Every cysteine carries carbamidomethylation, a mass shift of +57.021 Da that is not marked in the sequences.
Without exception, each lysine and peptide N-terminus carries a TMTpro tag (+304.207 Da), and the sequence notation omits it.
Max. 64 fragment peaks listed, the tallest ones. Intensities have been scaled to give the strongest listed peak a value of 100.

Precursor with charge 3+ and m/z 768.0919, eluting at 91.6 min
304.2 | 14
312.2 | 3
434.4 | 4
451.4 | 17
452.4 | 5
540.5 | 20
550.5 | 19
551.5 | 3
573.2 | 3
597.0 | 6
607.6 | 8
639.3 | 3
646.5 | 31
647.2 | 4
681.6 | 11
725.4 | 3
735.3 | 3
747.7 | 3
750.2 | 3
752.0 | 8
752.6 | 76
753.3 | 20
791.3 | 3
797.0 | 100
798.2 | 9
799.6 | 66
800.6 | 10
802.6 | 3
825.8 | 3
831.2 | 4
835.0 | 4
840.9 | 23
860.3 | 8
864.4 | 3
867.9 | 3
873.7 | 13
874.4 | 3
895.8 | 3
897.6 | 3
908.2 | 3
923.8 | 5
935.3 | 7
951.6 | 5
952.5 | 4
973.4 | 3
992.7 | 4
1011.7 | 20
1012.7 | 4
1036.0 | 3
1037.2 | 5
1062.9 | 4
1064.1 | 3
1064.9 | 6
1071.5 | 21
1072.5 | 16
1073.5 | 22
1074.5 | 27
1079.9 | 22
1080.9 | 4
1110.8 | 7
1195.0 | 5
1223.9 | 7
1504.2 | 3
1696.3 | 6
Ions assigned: 607.6 -> y2 +KR, 304.2 -> y2^2+, 1079.9 -> y6, 597.0 -> y7^2+ +I, 646.5 -> y8^2+ +V, 1504.2 -> y10 +PD, 752.6 -> y10^2+, 935.3 -> y13^2+ +SYD, 434.4 -> b1 +E, 799.6 -> b4 +SYD, 1011.7 -> b6 +PD, 1110.8 -> b7 +V, 1223.9 -> b8 +I, 791.3 -> b11^2+ +PLF, 1064.9 -> b13^2+ +DK, 1062.9 -> y6-NH3, 540.5 -> y6^2+ or y11^3+, 800.6 -> b4 isotope, 1012.7 -> b6 isotope, 1080.9 -> y6 isotope
Candidate: ESYDPDVIPLFDKR - 0.99
PTMs: only the fixed ones
Molecular formula: C93[13C]14H166N20[15N]4O31
Theoretical neutral mass: 2301.2502 Da
Precursor mass error: +1.6 ppm
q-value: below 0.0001
From protein: Biorientation of chromosomes in cell division protein 1-like 1 (BOD1L1, Q8NFC6)
Location: 1294-1307

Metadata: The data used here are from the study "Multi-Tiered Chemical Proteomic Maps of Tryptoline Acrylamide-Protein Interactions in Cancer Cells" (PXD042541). Species of origin: Homo sapiens. Recorded for this sample: strain: Ramos; material: cells. Digestion enzyme: trypsin. Dissociation method: CID. Fragment masses are of low resolution, good to about 0.5 m/z.